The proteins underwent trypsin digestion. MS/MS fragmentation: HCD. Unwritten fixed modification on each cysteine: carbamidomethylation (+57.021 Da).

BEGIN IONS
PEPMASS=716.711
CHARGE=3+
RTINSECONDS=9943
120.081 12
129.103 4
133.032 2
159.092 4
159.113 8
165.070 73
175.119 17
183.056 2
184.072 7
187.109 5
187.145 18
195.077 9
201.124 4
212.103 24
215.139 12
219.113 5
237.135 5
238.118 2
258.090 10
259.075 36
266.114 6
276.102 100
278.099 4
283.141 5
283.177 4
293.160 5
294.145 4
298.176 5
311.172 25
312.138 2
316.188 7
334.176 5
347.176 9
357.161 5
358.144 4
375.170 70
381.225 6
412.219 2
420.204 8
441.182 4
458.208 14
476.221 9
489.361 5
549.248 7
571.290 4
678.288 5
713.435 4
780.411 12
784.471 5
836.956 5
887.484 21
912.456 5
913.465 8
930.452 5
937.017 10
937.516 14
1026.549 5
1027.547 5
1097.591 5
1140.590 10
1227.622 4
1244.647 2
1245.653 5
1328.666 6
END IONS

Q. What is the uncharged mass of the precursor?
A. Taking the proton mass 1.00728 off the m/z and then multiplying by 3 gives 2147.111 Da.

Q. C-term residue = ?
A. R, arginine.

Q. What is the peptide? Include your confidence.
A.
#1 M[+15.9949]QVTITLTSPIIREENMR: 0.99

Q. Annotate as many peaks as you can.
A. y1 (175.119); int(TI-CO) (187.145); int(VT) (201.124); b2-CH4SO (212.103); int(TI) (215.139); b2-H2O (258.090); b2-NH3 (259.075); b2 (276.102); int(SPI) (298.176); b3-CH4SO (311.172); int(TIT) (316.188); a3 (347.176); b3-H2O (357.161); b3-NH3 (358.144); b3 (375.170); b4-CH4SO (412.219); y3 (420.204); b4-H2O (458.208); b4 (476.221); y4 (549.248); b5-H2O (571.290); y5 (678.288); y13++ (780.411); y14++ (836.956); y15++ (887.484); b16-NH3++ (913.465); y7-NH3 (930.452); y16++ (937.017); y16++ isotope (937.516); y9-NH3 (1140.590); y10-NH3 (1227.622); y10 (1244.647); y11-NH3 (1328.666)